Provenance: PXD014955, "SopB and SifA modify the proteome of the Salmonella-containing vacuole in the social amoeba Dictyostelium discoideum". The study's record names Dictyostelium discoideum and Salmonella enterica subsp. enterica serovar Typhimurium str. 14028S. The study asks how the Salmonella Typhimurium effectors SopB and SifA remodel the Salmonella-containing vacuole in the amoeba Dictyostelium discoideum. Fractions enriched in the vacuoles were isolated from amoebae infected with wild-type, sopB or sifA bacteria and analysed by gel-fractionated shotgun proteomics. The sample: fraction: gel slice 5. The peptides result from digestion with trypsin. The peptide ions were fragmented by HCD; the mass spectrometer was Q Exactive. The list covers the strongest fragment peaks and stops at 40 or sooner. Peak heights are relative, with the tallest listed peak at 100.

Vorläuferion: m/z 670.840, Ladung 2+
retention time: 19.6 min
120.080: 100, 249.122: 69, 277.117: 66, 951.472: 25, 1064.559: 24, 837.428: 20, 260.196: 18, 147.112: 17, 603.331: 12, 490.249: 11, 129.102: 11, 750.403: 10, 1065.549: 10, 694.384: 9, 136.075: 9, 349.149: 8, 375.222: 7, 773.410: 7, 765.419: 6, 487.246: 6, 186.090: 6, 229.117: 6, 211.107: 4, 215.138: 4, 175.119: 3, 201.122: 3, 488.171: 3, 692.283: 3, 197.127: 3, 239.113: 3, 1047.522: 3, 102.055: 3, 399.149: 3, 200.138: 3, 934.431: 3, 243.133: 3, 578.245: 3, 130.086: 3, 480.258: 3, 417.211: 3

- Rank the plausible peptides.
  FEINSFIDDIK - 99%

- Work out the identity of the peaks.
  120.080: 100 Imm-F, 249.122: 69 a_2, 277.117: 66 b_2, 951.472: 25 y_8, 1064.559: 24 y_9, 837.428: 20 y_7, 260.196: 18 y_2, 147.112: 17 y_1, 603.331: 12 y_5, 490.249: 11 y_4, 129.102: 11 y_1-H2O, 750.403: 10 y_6, 1065.549: 10 n/a, 694.384: 9 n/a, 136.075: 9 n/a, 349.149: 8 internal-NSF, 375.222: 7 y_3, 773.410: 7 n/a, 765.419: 6 n/a, 487.246: 6 n/a, 186.090: 6 n/a, 229.117: 6 internal-ID, 211.107: 4 n/a, 215.138: 4 internal-EI-CO, 175.119: 3 n/a, 201.122: 3 internal-ID-CO, 488.171: 3 n/a, 692.283: 3 n/a, 197.127: 3 n/a, 239.113: 3 n/a, 1047.522: 3 y_9-NH3, 102.055: 3 Imm-E, 399.149: 3 n/a, 200.138: 3 n/a, 934.431: 3 n/a, 243.133: 3 internal-EI, 578.245: 3 n/a, 130.086: 3 y_1-NH3, 480.258: 3 n/a, 417.211: 3 n/a

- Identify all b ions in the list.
  b2.

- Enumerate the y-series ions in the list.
  y1, y2, y3, y4, y5, y6, y7, y8 and y9.

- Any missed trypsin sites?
  No, none.